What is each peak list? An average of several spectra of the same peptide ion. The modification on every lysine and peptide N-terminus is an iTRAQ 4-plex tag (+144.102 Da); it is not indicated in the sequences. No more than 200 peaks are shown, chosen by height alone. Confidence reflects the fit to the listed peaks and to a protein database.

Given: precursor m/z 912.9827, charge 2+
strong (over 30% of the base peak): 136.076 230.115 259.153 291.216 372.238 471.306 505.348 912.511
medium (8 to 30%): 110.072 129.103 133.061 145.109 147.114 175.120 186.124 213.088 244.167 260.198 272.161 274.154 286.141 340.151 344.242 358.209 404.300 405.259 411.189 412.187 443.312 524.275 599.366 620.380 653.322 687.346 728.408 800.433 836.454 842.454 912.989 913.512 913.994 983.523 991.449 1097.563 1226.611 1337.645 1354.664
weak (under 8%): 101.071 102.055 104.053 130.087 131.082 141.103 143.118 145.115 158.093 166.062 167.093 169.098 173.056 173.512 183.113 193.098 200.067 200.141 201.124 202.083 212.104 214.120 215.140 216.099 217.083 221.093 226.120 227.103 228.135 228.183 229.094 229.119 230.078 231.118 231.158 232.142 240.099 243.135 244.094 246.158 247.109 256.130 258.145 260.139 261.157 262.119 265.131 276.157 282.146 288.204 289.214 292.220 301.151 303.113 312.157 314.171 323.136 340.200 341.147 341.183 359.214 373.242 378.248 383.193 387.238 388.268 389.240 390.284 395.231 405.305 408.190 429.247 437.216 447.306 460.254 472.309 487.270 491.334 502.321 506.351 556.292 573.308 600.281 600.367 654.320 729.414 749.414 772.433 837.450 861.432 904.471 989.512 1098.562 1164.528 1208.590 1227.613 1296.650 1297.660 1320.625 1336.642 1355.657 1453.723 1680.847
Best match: NLVQENFSEDTIK
P(correct): 0.99
Elemental formula: C74[13C]6H129N19[15N]2O27 | Monoisotopic mass: 1823.9509 Da | Cleavages seen: 12 of 12 | Order not shown by the fragments: none
Fragment ions: [(101.071, "Imm-Q"), (102.055, "Imm-E"), (145.109, "intact tag"), (200.141, "int VQ-CO"), (215.140, "int TI"), (216.099, "int EN-CO"), (217.083, "int SE"), (228.135, "int VQ"), (231.158, "a1+"), (244.094, "int EN"), (259.153, "b1+"), (262.119, "int NF"), (291.216, "y1+"), (292.220, "y1+ 13C"), (344.242, "a2+"), (372.238, "b2+"), (373.242, "b2+ 13C"), (404.300, "y2+"), (405.305, "y2+ 13C"), (443.312, "a3+"), (471.306, "b3+"), (472.309, "b3+ 13C"), (505.348, "y3+"), (506.351, "y3+ 13C"), (599.366, "b4+"), (600.367, "b4+ 13C"), (620.380, "y4+"), (728.408, "b5+"), (729.414, "b5+ 13C"), (749.414, "y5+"), (836.454, "y6+"), (837.450, "y6+ 13C"), (842.454, "b6+"), (904.471, "precursor-NH3++"), (912.989, "precursor++"), (983.523, "y7+"), (989.512, "b7+"), (1097.563, "y8+"), (1098.562, "y8+ 13C"), (1208.590, "y9-H2O+"), (1226.611, "y9+"), (1227.613, "y9+ 13C"), (1320.625, "b10+"), (1337.645, "y10-NH3+"), (1354.664, "y10+"), (1355.657, "y10+ 13C"), (1453.723, "y11+")]

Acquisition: Material from Plasmodium falciparum was analysed. Fragmented by HCD.